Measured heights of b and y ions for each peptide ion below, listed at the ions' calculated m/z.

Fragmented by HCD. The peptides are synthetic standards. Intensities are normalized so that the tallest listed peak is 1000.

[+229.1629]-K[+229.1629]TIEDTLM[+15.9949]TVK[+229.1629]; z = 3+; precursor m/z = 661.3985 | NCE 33
• 523.32   1000 b5++
• 630.38   590 b7++
• 573.84   530 b6++
• 376.28   480 y1
• 576.39   420 y3
• 475.34   310 y2
• 723.43   210 y4
• 465.80   190 b4++
• 401.28   150 b3++
• 703.90   140 b8++
• 344.74   80 b2++
• 294.22   60 b1++
• 937.56   60 y6
• 803.96   50 b10++
• 1045.63   50 b5
• 362.22   40 y4++
• 754.43   40 b9++
• 836.51   40 y5
• 1146.68   40 b6
• 587.43   30 b1
• 930.60   20 b4
• 1052.59   20 y7
• 1259.76   20 b7
• 418.76   10 y5++

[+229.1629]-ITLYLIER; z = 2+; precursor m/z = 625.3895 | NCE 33
• 175.12   1000 y1
• 833.53   600 b5
• 907.52   490 y7
• 720.45   480 b4
• 343.25   440 b1
• 557.39   260 b3
• 946.62   230 b6
• 1075.66   230 b7
• 444.30   150 b2
• 693.39   100 y5
• 806.48   90 y6
• 304.16   60 y2
• 530.33   60 y4

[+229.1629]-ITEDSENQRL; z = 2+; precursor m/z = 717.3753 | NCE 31
• 688.37   1000 b4
• 746.38   940 y6
• 1091.50   430 y9
• 343.25   380 b1
• 904.45   310 b6
• 651.83   300 b9++
• 530.30   240 y4
• 573.34   160 b3
• 775.40   150 b5
• 861.41   140 y7
• 1018.49   130 b7
• 444.30   100 b2
• 990.45   90 y8
• 1146.55   70 b8
• 416.26   40 y3
• 659.35   40 y5
• 288.20   30 y2